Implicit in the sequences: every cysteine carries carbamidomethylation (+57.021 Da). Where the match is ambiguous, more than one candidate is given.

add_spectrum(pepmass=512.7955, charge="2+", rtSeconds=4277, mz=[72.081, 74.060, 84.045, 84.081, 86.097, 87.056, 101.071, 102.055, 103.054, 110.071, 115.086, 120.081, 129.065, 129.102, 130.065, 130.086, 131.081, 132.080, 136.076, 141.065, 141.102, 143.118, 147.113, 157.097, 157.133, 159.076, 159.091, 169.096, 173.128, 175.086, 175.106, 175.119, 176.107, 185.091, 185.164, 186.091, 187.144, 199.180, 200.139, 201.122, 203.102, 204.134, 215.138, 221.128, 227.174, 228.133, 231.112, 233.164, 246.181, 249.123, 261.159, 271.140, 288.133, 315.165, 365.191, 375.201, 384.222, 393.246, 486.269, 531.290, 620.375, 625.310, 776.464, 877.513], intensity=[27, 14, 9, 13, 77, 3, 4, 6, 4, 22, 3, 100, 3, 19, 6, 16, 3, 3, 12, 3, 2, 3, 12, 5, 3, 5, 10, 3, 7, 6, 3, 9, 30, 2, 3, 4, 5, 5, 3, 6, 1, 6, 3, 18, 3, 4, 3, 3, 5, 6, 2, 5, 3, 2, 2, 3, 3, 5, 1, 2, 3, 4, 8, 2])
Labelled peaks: 147.113 -> y1 +K, 246.181 -> y2 +V, 393.246 -> y3 +F, 620.375 -> y5 +NL, 776.464 -> y7 +GV, 877.513 -> y8 +T, 249.123 -> b2 +FT, 129.102 -> y1-18, 130.086 -> y1-17, 231.112 -> b2-18, 288.133 -> b3-18, 221.128 -> a2, 131.081 -> int(TG-28), 141.065 -> int(TG-18), 157.097 -> int(GV), 159.076 -> int(TG), 200.139 -> int(NL-28), 228.133 -> int(NL), 233.164 -> int(LF-28), 261.159 -> int(LF), 271.140 -> int(GVN), 375.201 -> int(NLF), 384.222 -> int(GVNL), 72.081 -> V immonium, 74.060 -> T immonium, 84.081 -> K-17 immonium, 86.097 -> L/I immonium, 87.056 -> N immonium, 120.081 -> F immonium
Putative IDs:
1. FTGVNLFVK, high
Modified residues: none | Chemical formula: C50H77N11O12 | Calculated mass: 1023.5753 Da | Error: +1.1 ppm | Explained intensity: 65% | Backbone bonds with an ion: 6 of 8 | From protein: Polyadenylate-binding protein (PANT1444_LOCUS11531, A0A7S0ETD6) | Residues: 235-243 | Taxon: Phaeocystis antarctica | Observed mass: 1023.576 Da | Order taken from the database: G3-V4, N5-L6

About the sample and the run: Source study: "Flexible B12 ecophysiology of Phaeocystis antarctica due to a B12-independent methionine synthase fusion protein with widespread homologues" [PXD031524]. Sample organism: Phaeocystis antarctica. Proteins were proteolysed with trypsin. MS instrument: Q Exactive.